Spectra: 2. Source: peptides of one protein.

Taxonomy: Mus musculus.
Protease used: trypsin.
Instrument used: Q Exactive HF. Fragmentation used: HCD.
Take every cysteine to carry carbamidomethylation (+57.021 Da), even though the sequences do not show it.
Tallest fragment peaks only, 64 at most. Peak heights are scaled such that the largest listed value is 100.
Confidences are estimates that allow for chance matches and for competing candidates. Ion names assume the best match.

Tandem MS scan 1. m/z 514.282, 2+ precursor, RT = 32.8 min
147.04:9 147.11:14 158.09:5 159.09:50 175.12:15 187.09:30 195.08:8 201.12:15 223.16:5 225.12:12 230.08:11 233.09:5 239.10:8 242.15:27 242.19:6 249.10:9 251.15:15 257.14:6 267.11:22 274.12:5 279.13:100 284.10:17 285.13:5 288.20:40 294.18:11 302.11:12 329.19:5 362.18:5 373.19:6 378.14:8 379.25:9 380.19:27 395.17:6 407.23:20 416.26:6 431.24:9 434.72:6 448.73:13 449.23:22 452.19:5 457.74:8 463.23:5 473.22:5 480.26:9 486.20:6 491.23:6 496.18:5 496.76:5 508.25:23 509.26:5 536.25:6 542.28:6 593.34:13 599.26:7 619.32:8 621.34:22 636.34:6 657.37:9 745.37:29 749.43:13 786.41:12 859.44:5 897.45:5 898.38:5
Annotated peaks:
- b2-NH3, 225.12
- b2, 242.15
- y2, 279.13
- y5++, 329.19
- int EHL-H2O, 362.18
- int HLK, 379.25
- int EHL, 380.19
- int QEH, 395.17
- y3, 407.23
- y7-H2O++, 448.73
- y7-NH3++, 449.23
- y7++, 457.74
- a4, 480.26
- b4-NH3, 491.23
- b4, 508.25
- a5, 593.34
- b5, 621.34
- y5, 657.37
- b6, 749.43
- y6, 786.41
- y7-NH3, 897.45
What it could be:
1. LQEHLKPY, near certain, 99%

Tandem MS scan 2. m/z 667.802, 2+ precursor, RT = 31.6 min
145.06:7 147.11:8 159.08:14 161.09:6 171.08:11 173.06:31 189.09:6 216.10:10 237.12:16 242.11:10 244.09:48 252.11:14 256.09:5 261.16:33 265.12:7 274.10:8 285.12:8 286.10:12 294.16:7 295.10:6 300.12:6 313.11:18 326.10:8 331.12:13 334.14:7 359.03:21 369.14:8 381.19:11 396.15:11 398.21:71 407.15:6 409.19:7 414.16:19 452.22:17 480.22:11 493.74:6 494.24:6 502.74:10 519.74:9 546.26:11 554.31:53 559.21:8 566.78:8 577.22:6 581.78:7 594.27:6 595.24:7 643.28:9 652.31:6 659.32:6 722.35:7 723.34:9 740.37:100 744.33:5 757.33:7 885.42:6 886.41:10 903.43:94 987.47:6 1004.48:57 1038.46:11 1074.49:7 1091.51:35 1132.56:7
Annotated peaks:
- a2, 145.06
- y1, 147.11
- int AS, 159.08
- int ST-CO, 161.09
- int ST-H2O, 171.08
- b2, 173.06
- int ST, 189.09
- a3, 216.10
- int TY-CO, 237.12
- b3, 244.09
- int HN, 252.11
- int DAS-H2O, 256.09
- y2, 261.16
- int TY, 265.12
- int DAS, 274.10
- int GVH, 294.16
- b4-H2O, 313.11
- b4, 331.12
- y3-NH3, 381.19
- y3, 398.21
- int YADG, 407.15
- int DGVH, 409.19
- b5-H2O, 414.16
- y8++, 452.22
- y9-H2O++, 493.74
- y9-H2O++ M+1, 494.24
- y9++, 502.74
- y10++, 546.26
- y5, 554.31
- b6-H2O, 577.22
- y11++, 581.78
- y6-NH3, 652.31
- y7-NH3, 723.34
- y7, 740.37
- y8-H2O, 885.42
- y8-NH3, 886.41
- y8, 903.43
- y9, 1004.48
- y10-NH3, 1074.49
- y10, 1091.51
What it could be:
1. GDASTYADGVHNK, near certain, 99%

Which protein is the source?
Apolipoprotein A-IV (Apoa4, P06728).

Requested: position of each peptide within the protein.
GDASTYADGVHNK (67-79), LQEHLKPY (131-138).

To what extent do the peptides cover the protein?
They account for 21 of the protein's 395 residues (5%).